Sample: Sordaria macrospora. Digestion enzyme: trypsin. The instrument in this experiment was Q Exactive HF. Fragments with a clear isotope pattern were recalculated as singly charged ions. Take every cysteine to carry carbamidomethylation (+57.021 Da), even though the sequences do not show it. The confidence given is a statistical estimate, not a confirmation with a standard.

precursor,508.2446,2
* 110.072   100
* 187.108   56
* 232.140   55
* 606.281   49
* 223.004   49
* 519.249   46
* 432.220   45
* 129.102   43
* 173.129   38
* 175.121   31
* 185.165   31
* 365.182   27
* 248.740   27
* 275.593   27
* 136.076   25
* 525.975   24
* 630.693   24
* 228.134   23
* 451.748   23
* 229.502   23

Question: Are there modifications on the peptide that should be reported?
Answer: Yes, the peptide carries cyclisation to pyroglutamate on the N-terminus.

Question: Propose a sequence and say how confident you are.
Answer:
#1 (-17.03)-QALNSSAEGR	very high

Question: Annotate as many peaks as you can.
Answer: 175.121 y1, 232.140 y2, 432.220 y4, 519.249 y5, 606.281 y6

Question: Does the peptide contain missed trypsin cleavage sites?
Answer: It has none.

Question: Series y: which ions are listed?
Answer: y1, y2, y4, y5 and y6.

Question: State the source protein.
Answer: Acetyltransferase component of pyruvate dehydrogenase complex (SMACR_09047, A0A8S8ZK53), residues 271 to 280.